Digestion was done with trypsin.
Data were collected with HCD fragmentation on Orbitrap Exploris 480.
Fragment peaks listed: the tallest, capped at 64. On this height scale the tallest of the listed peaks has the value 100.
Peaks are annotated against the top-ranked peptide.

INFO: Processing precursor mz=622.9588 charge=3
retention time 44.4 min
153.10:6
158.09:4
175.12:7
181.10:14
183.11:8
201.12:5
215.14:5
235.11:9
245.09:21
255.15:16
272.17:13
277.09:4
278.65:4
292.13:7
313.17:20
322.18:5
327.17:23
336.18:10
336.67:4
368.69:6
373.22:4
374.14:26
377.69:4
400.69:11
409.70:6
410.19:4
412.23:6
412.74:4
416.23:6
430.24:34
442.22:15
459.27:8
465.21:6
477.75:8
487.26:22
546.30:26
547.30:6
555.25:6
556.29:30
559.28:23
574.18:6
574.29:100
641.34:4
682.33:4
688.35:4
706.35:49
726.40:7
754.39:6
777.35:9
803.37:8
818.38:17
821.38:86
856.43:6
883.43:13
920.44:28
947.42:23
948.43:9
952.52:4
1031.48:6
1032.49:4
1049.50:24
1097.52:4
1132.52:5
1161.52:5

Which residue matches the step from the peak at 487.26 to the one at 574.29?
Taking the difference yields 87.03, in agreement with serine (S), residue mass 87.03.

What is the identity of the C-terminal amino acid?
R, arginine.

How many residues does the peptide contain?
17 residues in total.

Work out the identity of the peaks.
y(1) 175.12, y(2) 272.17, y(3) 373.22, y(4) 430.24, y(5) 559.28, y(6) 706.35, y(7) 821.38, y(8) 920.44, y(9) 1049.50, b(3)^2 158.09, b(4) 416.23, b(5) 487.26, b(6) 574.29, b(7)^2 336.18, b(8) 818.38, b(8)^2 409.70, b(9) 947.42, b(11) 1161.52, y(2)-17 255.15, y(4)-18 412.23, y(6)-18 688.35, y(7)-18 803.37, y(9)-18 1031.48, y(10)-64 1132.52, b(6)-18 556.29, b(6)-18^2 278.65, b(7)-18^2 327.17, b(8)-64 754.39, b(8)-18^2 400.69, b(9)-64 883.43, b(9)-18^2 465.21, b(11)-64 1097.52, a(5) 459.27, a(6) 546.30, internal-PM[Oxidation] 245.09, internal-M[Oxidation]E 277.09, internal-PM[Oxidation]E 374.14

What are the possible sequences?
RGTTASPM[Oxidation]EVDFEGTPR
Chance of being right: 99%

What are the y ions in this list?
y1, y2, y3, y4, y5, y6, y7, y8 and y9.

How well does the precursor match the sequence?
Error in ppm: -1.7 (calculated m/z 622.9599).

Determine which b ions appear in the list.
b3, b4, b5, b6, b7, b8, b9 and b11.